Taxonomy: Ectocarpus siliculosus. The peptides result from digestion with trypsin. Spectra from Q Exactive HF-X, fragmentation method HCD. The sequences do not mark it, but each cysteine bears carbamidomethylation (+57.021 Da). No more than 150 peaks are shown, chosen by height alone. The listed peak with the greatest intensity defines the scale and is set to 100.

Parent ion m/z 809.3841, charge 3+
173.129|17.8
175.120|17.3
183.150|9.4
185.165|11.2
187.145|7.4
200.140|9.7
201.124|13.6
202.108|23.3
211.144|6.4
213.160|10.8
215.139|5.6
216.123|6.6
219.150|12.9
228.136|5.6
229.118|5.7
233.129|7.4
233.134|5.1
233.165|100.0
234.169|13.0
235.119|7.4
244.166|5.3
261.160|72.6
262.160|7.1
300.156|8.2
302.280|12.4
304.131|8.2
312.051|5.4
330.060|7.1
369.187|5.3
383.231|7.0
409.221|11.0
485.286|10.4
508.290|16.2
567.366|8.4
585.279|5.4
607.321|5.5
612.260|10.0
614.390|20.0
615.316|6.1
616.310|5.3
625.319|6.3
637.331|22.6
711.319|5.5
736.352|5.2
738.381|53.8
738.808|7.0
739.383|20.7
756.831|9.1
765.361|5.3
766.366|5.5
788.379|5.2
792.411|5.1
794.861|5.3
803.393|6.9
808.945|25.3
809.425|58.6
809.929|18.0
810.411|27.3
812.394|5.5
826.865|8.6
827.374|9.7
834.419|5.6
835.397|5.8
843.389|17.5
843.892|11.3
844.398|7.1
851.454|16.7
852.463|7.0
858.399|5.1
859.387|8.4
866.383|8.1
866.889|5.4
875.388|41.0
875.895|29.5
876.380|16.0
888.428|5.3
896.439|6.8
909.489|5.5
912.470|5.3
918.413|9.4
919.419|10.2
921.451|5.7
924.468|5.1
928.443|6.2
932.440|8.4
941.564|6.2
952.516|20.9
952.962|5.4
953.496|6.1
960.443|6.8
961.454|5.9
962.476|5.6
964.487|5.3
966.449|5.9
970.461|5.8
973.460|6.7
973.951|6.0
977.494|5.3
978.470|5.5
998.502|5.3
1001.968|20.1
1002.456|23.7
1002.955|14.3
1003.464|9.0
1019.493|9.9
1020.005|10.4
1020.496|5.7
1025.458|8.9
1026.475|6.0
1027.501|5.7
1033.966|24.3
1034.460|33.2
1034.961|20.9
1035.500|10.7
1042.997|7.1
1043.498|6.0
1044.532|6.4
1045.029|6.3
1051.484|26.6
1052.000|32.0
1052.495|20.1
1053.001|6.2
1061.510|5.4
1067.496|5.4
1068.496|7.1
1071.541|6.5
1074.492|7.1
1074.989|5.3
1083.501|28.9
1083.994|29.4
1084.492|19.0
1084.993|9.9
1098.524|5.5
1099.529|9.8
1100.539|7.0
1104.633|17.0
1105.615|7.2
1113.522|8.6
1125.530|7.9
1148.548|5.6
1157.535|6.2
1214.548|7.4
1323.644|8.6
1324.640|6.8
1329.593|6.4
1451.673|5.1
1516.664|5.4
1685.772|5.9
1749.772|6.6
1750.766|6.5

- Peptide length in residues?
  21 residues in total.

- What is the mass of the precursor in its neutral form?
  Using (m/z − 1.00728) × 3, the mass is 2425.130 Da.

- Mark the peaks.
  a2: 233.165
b2: 261.160
y6: 738.381
y15++: 875.388
y18++ isotope: 1034.460
y15++ isotope: 875.895
y19++ isotope: 1083.994
y19++: 1083.501
y18++: 1033.966
y5: 637.331
y18++ 2nd isotope: 1034.961
y8: 952.516
y6 isotope: 739.383
y18-CH4SO++: 1001.968
y19++ 2nd isotope: 1084.492
y15-CH4SO++: 843.389
y1: 175.120
y7: 851.454
y4: 508.290
internal EV-CO: 201.124
a2 isotope: 234.169
y15-CH4SO++ isotope: 843.892
y3: 409.221
y19++ 3rd isotope: 1084.993
y9: 1099.529
y14++ isotope: 827.374
internal LP-CO: 183.150
y18-NH3++: 1025.458
y14++: 826.865
internal VGM[Oxidation]: 304.131
y15-H2O++: 866.383
internal PH: 235.119
y10: 1214.548
internal TL-CO: 187.145
b2 isotope: 262.160
y19-H2O++: 1074.492
y15-CH4SO++ 2nd isotope: 844.398
y7 isotope: 852.463
y9 isotope: 1100.539
parent-H2O+++: 803.393
y15: 1749.772
y15 isotope: 1750.766
y11: 1329.593
internal LP: 211.144
y15-CH4SO: 1685.772
internal EV: 229.118
internal TL: 215.139
y7-NH3: 834.419
y15-H2O++ isotope: 866.889
y14-CH4SO++: 794.861
y19-H2O++ isotope: 1074.989
y13-CH4SO: 1451.673

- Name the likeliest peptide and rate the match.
  LFVGM[Oxidation]LPHDADDM[Oxidation]TLTEVFSR (99%)